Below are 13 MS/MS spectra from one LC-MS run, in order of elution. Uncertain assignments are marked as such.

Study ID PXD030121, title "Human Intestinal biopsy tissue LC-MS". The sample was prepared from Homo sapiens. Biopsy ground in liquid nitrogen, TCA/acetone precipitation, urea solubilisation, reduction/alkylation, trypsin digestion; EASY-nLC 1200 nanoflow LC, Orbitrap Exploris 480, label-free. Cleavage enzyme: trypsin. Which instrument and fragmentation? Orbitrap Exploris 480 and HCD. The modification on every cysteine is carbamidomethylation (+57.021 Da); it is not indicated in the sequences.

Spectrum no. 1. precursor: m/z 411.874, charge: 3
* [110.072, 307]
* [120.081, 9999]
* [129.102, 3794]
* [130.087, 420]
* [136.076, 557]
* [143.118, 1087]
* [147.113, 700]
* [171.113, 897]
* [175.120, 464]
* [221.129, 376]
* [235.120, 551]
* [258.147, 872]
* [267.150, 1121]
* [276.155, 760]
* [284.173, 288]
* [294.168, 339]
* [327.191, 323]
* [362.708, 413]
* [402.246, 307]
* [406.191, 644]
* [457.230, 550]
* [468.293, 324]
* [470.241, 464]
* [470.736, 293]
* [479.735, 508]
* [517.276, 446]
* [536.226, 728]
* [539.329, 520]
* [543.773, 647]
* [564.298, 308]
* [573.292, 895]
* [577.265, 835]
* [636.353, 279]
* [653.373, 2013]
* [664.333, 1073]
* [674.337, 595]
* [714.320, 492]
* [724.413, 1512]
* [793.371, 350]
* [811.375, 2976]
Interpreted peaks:
m/z 147.113: y1+
m/z 276.155: y2+
m/z 577.265: y4+
m/z 714.320: y5+
m/z 811.375: y6+
m/z 406.191: y6++
m/z 470.241: y7++
m/z 543.773: y8++
m/z 479.735: b7++
m/z 129.102: y1-H2O+
m/z 130.087: y1-NH3+
m/z 258.147: y2-H2O+
m/z 793.371: y6-H2O+
m/z 470.736: b7-H2O++
m/z 267.150: a2+
m/z 235.120: int. PH
m/z 536.226: int. PHWD
m/z 110.072: imm H
m/z 120.081: imm F
Interpretation: FFKPHWDEK (0.99)
PTMs: none | Elemental formula: C61H80N14O14 | Termini: one end was not made by the enzyme

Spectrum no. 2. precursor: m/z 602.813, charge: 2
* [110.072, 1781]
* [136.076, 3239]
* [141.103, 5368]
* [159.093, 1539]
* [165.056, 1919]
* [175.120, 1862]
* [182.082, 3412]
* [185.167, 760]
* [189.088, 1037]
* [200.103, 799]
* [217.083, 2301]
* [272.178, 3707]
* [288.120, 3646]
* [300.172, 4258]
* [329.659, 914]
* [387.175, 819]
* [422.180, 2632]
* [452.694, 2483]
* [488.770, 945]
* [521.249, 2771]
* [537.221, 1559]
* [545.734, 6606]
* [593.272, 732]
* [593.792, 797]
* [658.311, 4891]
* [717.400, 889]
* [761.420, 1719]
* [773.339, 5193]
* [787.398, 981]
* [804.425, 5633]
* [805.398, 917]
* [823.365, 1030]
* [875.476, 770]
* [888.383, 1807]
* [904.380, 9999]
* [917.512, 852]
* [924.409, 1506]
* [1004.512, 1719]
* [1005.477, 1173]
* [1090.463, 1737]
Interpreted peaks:
m/z 175.120: y1+
m/z 717.400: y5+
m/z 804.425: y6+
m/z 917.512: y7+
m/z 217.083: b2+
m/z 288.120: b3+
m/z 787.398: y6-NH3+
m/z 189.088: a2+
Interpretation: TDAISEEK[+43.0058]LR (0.90)
PTMs: carbamylation on K8 | Elemental formula: C49H85N15O20

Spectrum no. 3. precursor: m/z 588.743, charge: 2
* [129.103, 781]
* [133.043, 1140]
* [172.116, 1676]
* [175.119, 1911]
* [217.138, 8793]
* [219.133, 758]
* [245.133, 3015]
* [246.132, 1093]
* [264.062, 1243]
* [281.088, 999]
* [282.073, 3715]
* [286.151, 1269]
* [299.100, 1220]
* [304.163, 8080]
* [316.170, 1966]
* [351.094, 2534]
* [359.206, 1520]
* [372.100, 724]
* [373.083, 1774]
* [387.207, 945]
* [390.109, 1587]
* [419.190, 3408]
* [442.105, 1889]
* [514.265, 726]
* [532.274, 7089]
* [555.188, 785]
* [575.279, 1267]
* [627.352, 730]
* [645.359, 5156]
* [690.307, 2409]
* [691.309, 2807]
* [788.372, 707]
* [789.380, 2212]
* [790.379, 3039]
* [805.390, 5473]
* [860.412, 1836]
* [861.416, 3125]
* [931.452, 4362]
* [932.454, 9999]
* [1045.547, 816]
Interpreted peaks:
m/z 175.119: y1+
m/z 304.163: y2+
m/z 419.190: y3+
m/z 532.274: y4+
m/z 645.359: y5+
m/z 805.390: y6+
m/z 372.100: b3+
m/z 286.151: y2-H2O+
m/z 514.265: y4-H2O+
m/z 627.352: y5-H2O+
m/z 387.207: int. CIL
m/z 133.043: imm C(cam)
Interpretation: D[-18.0106]NCCILDER (0.90)
PTMs: dehydration on D1 | Elemental formula: C45H73N15O18S2

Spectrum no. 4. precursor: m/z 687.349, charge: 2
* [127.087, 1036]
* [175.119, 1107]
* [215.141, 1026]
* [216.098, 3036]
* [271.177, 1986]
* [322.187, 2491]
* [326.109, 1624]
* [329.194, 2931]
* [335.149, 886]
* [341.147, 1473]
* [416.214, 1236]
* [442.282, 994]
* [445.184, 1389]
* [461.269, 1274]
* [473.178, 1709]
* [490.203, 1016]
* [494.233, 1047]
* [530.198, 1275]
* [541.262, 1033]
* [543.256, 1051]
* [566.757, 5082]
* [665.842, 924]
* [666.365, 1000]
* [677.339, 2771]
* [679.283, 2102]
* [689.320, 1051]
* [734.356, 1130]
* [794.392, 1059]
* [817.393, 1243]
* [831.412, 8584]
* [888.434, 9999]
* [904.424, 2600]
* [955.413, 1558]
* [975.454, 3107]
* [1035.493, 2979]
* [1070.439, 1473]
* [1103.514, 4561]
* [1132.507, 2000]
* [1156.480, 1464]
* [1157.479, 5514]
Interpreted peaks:
m/z 175.119: y1+
m/z 329.194: y3+
m/z 442.282: y4+
m/z 904.424: y8+
m/z 975.454: y9+
m/z 1103.514: y10+
m/z 271.177: b2+
m/z 817.393: b7+
m/z 543.256: y10-H2O++
Interpretation: VK[+43.0058]QASMEDIPGR (0.85); else [+43.0058]-VKQASMEDIPGR (0.05)
PTMs: carbamylation on K2 | Elemental formula: C56H96N18O20S

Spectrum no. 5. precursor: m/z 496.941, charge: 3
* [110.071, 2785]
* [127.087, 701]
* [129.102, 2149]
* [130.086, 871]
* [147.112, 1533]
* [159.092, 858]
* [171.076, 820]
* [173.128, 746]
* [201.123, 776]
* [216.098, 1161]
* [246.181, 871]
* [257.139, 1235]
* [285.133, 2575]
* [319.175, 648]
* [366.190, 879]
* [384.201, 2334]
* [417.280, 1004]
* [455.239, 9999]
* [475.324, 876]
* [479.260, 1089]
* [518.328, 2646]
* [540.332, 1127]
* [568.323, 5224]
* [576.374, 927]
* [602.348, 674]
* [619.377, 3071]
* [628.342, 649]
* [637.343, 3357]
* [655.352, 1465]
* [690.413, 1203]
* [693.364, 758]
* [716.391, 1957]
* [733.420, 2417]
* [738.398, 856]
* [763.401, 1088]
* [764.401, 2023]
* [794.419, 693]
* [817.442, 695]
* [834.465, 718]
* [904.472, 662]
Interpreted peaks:
m/z 147.112: y1+
m/z 246.181: y2+
m/z 417.280: y3+
m/z 518.328: y4+
m/z 619.377: y5+
m/z 733.420: y6+
m/z 834.465: y7+
m/z 285.133: b2+
m/z 384.201: b3+
m/z 455.239: b4+
m/z 568.323: b5+
m/z 655.352: b6+
m/z 129.102: y1-H2O+
m/z 130.086: y1-NH3+
m/z 602.348: y5-NH3+
m/z 716.391: y6-NH3+
m/z 817.442: y7-NH3+
m/z 904.472: y8-NH3+
m/z 366.190: b3-H2O+
m/z 637.343: b6-H2O+
m/z 319.175: b6-H2O++
m/z 738.398: b7-H2O+
m/z 257.139: a2+
m/z 173.128: int. LS-CO
m/z 201.123: int. LS
m/z 216.098: int. TN
m/z 110.071: imm H
Interpretation: HFVALSTNTTK[+43.0058]VK (0.90)
PTMs: carbamylation on K11 | Elemental formula: C66H109N19O20

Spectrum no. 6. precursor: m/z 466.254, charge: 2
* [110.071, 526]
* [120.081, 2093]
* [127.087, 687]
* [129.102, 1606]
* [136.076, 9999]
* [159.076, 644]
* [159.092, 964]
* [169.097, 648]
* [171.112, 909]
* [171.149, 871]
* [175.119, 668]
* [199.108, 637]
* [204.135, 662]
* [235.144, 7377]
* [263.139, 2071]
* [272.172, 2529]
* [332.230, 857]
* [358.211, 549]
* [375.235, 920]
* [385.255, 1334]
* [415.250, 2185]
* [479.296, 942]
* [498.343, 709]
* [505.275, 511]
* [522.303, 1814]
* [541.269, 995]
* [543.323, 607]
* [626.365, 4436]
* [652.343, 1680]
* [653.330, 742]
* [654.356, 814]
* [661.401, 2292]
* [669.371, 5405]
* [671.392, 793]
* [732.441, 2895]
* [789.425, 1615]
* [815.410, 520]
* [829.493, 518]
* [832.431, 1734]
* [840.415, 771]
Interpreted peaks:
m/z 204.135: y2+
m/z 375.235: y3+
m/z 522.303: y4+
m/z 669.371: y5+
m/z 832.431: y6+
m/z 263.139: b2+
m/z 129.102: y1-H2O+
m/z 358.211: y3-NH3+
m/z 505.275: y4-NH3+
m/z 652.343: y5-NH3+
m/z 815.410: y6-NH3+
m/z 235.144: a2+
m/z 120.081: imm F
m/z 136.076: imm Y
Interpretation: VYFFK[+43.0058]GK (0.90)
PTMs: carbamylation on K5 | Elemental formula: C47H66N10O10

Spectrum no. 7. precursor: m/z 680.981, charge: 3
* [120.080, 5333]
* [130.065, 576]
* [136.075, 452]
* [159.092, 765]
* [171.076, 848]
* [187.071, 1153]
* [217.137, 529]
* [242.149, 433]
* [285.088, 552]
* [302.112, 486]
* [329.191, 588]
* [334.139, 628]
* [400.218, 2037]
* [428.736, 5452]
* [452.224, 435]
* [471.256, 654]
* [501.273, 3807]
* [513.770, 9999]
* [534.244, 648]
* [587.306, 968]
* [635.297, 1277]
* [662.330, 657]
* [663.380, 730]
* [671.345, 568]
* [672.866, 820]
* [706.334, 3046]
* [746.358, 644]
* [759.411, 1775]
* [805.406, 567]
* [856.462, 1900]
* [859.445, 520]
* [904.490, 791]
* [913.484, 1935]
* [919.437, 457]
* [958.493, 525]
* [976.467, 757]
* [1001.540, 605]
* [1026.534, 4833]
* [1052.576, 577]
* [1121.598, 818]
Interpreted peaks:
m/z 534.244: y5+
m/z 635.297: y6+
m/z 706.334: y7+
m/z 805.406: y8+
m/z 919.437: y9+
m/z 976.467: y10+
m/z 302.112: b2+
m/z 120.080: imm F
m/z 136.075: imm Y
m/z 159.092: imm W
Interpretation: WDPYK[+43.0058]QGFGNVATNTDGK (0.35)

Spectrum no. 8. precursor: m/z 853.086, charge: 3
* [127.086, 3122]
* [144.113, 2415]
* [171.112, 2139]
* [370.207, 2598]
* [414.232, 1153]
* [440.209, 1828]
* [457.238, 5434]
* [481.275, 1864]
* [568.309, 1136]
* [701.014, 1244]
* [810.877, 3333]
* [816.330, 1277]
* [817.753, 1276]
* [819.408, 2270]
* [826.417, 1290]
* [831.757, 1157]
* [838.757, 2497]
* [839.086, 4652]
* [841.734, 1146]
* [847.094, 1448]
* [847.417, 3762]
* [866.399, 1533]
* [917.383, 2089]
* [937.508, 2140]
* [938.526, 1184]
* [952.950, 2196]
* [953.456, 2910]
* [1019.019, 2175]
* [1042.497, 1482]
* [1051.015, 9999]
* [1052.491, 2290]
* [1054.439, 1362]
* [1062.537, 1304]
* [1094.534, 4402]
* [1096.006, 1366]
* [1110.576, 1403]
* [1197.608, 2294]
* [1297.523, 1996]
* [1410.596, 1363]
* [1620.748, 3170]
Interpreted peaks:
m/z 816.330: y7+
m/z 917.383: y8+
m/z 1054.439: y9+
m/z 1297.523: y11+
m/z 1410.596: y12+
m/z 1620.748: y14+
m/z 810.877: y14++
m/z 952.950: y17++
m/z 1051.015: y19++
m/z 1094.534: y20++
m/z 370.207: b3+
m/z 457.238: b4+
m/z 937.508: b9+
m/z 866.399: y15-NH3++
m/z 1042.497: y19-NH3++
m/z 440.209: b4-NH3+
m/z 831.757: precursor-CH4SO+++
m/z 847.417: precursor-NH3+++
m/z 481.275: int. PVGVQ
m/z 953.456: y17++ M+1
Interpretation: [+43.0058]-TPKSPVGVQPILNEHTFCAGM[+15.9949]SK (0.20); else TPK[+43.0058]SPVGVQPILNEHTFCAGM[+15.9949]SK (0.15)

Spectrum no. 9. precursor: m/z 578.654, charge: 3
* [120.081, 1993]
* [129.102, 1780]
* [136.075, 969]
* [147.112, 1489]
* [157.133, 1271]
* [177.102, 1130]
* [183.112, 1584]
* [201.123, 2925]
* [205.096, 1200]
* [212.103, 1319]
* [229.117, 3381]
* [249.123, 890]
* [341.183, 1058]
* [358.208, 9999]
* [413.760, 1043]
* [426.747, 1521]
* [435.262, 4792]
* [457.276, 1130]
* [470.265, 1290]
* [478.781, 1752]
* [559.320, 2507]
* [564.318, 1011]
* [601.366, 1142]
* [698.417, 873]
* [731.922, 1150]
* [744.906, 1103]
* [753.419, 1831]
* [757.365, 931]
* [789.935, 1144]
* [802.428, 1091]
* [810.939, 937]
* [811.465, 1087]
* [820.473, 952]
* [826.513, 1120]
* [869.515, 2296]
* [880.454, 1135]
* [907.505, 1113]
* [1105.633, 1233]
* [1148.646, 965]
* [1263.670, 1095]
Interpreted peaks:
m/z 147.112: y1+
m/z 358.208: y3+
m/z 698.417: y6+
m/z 753.419: y13++
m/z 810.939: y14++
m/z 229.117: b2+
m/z 1263.670: b11+
m/z 129.102: y1-H2O+
m/z 341.183: y3-NH3+
m/z 744.906: y13-NH3++
m/z 802.428: y14-NH3++
m/z 201.123: a2+
Interpretation: LDSGK[+43.0058]ELHINLIPNK (0.30)

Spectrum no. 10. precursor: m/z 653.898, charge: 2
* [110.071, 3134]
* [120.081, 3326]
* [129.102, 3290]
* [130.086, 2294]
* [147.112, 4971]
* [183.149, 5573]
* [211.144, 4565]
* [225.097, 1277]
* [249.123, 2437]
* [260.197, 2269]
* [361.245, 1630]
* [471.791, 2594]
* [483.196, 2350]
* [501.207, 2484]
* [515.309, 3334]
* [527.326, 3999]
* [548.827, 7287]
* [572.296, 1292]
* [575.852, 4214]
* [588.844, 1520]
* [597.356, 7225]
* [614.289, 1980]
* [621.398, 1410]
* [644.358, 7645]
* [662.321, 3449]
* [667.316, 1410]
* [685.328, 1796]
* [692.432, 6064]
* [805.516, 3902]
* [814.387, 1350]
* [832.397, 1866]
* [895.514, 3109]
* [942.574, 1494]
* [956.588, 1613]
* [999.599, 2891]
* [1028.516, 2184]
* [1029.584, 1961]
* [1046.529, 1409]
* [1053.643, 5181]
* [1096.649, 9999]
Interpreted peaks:
m/z 147.112: y1+
m/z 999.599: y8+
m/z 1096.649: y9+
m/z 548.827: y9++
m/z 597.356: y10++
m/z 211.144: b2+
m/z 129.102: y1-H2O+
m/z 130.086: y1-NH3+
m/z 527.326: y4-H2O+
m/z 588.844: y10-NH3++
m/z 183.149: a2+
m/z 120.081: imm F
Interpretation: LPPPFPLK[+43.0058]QVK (0.35)

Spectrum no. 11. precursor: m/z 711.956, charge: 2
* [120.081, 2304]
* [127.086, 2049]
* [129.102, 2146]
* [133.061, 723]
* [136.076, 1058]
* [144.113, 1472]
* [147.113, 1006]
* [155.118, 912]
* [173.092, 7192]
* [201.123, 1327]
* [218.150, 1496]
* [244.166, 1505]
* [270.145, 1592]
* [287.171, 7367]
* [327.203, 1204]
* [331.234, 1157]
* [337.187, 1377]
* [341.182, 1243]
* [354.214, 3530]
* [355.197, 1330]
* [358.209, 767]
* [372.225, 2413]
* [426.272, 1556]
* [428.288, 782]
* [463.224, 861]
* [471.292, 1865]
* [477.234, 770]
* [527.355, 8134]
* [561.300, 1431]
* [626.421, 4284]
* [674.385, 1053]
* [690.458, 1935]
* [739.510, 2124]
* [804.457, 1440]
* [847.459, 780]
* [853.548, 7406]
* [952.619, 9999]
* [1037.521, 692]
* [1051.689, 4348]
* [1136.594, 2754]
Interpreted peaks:
m/z 147.113: y1+
m/z 218.150: y2+
m/z 331.234: y3+
m/z 527.355: y5+
m/z 626.421: y6+
m/z 739.510: y7+
m/z 853.548: y8+
m/z 952.619: y9+
m/z 1051.689: y10+
m/z 201.123: b2+
m/z 372.225: b3+
m/z 471.292: b4+
m/z 129.102: y1-H2O+
m/z 354.214: b3-H2O+
m/z 355.197: b3-NH3+
m/z 327.203: int. VNI
m/z 358.209: int. SK[+43.0058]V
m/z 426.272: int. VVNI
Interpretation: LSK[+43.0058]VVNIVPVIAK (0.90)
PTMs: carbamylation on K3 | Elemental formula: C66H119N17O17

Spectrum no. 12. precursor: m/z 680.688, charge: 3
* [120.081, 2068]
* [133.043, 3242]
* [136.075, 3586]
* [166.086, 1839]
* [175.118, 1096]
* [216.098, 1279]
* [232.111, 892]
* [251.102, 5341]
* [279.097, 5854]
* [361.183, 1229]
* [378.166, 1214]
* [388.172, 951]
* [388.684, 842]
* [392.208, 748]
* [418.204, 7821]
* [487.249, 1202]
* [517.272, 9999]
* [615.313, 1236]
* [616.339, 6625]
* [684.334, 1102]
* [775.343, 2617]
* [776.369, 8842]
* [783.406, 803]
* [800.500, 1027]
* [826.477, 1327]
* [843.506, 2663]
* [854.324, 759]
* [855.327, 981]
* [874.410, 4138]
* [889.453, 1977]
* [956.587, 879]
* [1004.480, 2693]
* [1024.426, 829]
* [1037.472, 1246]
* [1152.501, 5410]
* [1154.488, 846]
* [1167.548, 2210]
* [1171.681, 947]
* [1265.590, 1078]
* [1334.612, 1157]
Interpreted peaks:
m/z 843.506: y7+
m/z 956.587: y8+
m/z 1171.681: y11+
m/z 279.097: b2+
m/z 378.166: b3+
m/z 826.477: y7-NH3+
m/z 251.102: a2+
m/z 216.098: int. GSA
m/z 120.081: imm F
m/z 136.075: imm Y
Interpretation: DYVSQFEGSALGKQLNLK[+43.0058] (0.35)

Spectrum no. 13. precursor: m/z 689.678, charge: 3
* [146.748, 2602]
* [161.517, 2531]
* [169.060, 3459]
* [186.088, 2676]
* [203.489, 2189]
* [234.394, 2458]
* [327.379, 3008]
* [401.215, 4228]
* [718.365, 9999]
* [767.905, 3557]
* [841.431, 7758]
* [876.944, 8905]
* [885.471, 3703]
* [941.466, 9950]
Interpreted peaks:
m/z 401.215: y3+
m/z 718.365: y12++
m/z 767.905: y13++
m/z 841.431: y14++
m/z 876.944: y15++
m/z 941.466: y16++
m/z 186.088: b2+
m/z 169.060: b2-NH3+
Interpretation: GQEAFVPGFNIEELLPER + a sodium ion in place of a proton (+21.982 Da) (site open) (0.40)